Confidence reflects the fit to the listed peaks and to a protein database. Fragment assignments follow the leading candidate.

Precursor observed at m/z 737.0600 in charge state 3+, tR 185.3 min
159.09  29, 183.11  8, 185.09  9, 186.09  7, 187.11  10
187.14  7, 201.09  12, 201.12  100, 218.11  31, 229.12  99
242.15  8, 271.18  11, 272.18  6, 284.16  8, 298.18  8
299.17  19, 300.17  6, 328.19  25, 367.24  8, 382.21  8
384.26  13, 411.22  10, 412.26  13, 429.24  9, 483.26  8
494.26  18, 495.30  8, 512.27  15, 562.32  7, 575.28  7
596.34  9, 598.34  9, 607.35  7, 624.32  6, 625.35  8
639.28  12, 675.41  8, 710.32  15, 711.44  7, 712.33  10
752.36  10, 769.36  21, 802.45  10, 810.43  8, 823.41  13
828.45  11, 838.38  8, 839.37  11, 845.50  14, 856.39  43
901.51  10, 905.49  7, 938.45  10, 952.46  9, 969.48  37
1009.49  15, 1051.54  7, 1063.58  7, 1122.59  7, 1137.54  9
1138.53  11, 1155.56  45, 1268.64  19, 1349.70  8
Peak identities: 218.11 is y2 +AQ, 575.28 is y6, 712.33 is y7 +H, 769.36 is y8 +G, 856.39 is y9 +S, 969.48 is y10 +L, 1155.56 is y11 +W, 1268.64 is y12 +L, 229.12 is b2 +DL, 328.19 is b3 +V, 429.24 is b4 +T, 828.45 is b9, 201.09 is y2-NH3, 838.38 is y9-H2O, 839.37 is y9-NH3, 952.46 is y10-NH3, 1137.54 is y11-H2O, 1138.53 is y11-NH3, 411.22 is b4-H2O, 512.27 is b5-H2O, 625.35 is b6-H2O, 810.43 is b9-H2O, 201.12 is a2, 186.09 is GGA internal, 242.15 is GAL internal, 272.18 is LW-CO internal, 299.17 is LGGA internal, 300.17 is LW internal, 159.09 is imm W
Shortlist:
1. DLVTTLGGALLWLSGHAGTQAQ, probability 99%
Chemical formula: C98H157N27O31; Calculated mass: 2208.1539 Da; Mass error: +1.9 ppm; Organism: Homo sapiens; Neutral mass: 2208.158 Da; Residues the ladder does not order: D1-L2, T5-A9, A17-Q20, A21-Q22

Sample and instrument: The sample was taken from Homo sapiens. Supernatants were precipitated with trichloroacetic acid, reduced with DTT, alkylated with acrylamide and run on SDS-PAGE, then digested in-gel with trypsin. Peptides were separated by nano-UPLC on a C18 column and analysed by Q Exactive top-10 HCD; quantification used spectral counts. Recorded for this sample: material: monocyte culture supernatant (secretome); method: SDS-PAGE in-gel digest, nanoLC-MS/MS Q Exactive HCD, label-free. The peptide ions were fragmented by HCD.